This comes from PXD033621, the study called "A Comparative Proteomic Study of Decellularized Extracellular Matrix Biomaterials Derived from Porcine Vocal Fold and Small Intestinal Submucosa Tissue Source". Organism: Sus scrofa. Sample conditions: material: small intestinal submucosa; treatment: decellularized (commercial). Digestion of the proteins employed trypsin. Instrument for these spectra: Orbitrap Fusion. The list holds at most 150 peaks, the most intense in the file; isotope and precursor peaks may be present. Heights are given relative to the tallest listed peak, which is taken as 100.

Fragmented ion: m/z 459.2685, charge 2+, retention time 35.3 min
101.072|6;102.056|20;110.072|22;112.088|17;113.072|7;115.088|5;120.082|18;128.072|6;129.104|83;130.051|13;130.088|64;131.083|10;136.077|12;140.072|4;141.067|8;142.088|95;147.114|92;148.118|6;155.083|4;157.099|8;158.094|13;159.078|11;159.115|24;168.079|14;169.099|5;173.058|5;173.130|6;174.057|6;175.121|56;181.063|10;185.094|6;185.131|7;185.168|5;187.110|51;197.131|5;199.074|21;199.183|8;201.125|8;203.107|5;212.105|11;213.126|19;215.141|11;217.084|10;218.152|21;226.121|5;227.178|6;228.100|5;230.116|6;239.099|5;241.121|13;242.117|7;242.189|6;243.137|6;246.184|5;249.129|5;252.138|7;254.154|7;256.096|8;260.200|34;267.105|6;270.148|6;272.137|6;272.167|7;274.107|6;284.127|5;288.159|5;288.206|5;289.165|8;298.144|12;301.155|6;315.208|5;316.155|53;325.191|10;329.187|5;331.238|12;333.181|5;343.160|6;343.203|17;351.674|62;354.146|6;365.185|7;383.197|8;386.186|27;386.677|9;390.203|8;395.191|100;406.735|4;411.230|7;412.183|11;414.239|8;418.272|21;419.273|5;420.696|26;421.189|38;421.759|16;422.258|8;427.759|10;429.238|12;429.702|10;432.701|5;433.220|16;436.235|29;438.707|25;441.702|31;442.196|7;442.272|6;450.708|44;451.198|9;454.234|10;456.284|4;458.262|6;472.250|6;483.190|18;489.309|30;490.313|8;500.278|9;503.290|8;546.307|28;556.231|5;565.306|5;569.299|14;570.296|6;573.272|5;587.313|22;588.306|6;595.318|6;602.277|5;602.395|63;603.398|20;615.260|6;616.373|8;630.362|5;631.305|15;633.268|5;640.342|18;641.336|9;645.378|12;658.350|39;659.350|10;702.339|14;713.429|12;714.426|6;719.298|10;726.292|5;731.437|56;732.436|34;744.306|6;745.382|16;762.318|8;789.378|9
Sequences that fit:
1. K(+58.01)ELASALK (favoured)
Neutral mass: 916.522 Da
Annotation:
y(1) +K	147.11
y(2) +L	260.20
y(3) +A	331.24
y(4) +S	418.27
y(5) +A	489.31
y(6) +L	602.40
y(7) +E	731.44
b(2) +K(+58.01)E	316.16
b(3) +L	429.24
b(4) +A	500.28
b(5) +S	587.31
b(6) +A	658.35
y(1)-H2O	129.10
y(1)-NH3	130.09
y(2)-H2O	242.19
y(4)-NH3++	201.13
y(7)-H2O	713.43
b(2)-H2O	298.14
b(3)-H2O	411.23
b(5)-H2O	569.30
b(6)-H2O	640.34
a(1)	159.12
a(2)	288.16
internal-ASA-H2O	212.11
internal-ASA	230.12
internal-LASA	343.20
imm E	102.06
y(1) iso1	148.12
y(4) iso1	419.27
y(5) iso1	490.31
y(6) iso1	603.40
b(6) iso1	659.35
y(7) iso1	732.44